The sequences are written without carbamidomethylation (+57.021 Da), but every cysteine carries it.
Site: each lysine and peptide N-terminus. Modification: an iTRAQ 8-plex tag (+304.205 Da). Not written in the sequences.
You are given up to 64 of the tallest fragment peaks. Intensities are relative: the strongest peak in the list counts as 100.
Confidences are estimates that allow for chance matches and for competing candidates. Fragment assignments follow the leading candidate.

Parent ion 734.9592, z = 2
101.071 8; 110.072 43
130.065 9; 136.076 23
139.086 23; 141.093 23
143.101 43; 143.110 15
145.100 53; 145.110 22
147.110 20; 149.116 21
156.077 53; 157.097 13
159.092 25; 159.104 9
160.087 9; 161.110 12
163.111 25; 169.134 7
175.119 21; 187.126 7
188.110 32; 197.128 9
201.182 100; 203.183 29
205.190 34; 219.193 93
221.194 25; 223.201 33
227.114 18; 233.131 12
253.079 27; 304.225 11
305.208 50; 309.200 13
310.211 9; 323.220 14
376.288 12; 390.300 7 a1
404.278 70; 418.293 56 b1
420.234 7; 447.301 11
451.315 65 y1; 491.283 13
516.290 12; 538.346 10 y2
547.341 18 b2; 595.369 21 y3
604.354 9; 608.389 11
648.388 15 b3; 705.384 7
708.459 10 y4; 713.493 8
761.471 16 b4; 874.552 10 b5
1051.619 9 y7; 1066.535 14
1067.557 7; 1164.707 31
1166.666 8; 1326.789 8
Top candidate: LETIIGSK
Conf.: 99%
Mods: only the fixed ones
Error: -5.7 ppm
Matched intensity: 16%
Cleavages seen: 7 of 7
Source protein: Thioredoxin 2 (C7M84_002806, A0A423TPU1)
Position in protein: 83-90
Stretches of unproven order: none

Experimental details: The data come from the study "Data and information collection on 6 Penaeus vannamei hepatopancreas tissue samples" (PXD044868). The sample derives from Penaeus vannamei. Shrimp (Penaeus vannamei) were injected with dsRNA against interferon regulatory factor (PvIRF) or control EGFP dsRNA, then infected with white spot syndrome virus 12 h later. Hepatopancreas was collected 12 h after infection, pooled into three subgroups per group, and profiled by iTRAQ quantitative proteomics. The sample: material: hepatopancreas; treatment: white spot syndrome virus infection; time: 12 h post infection. Digestion protease: trypsin. Instrument for these spectra: Q Exactive HF.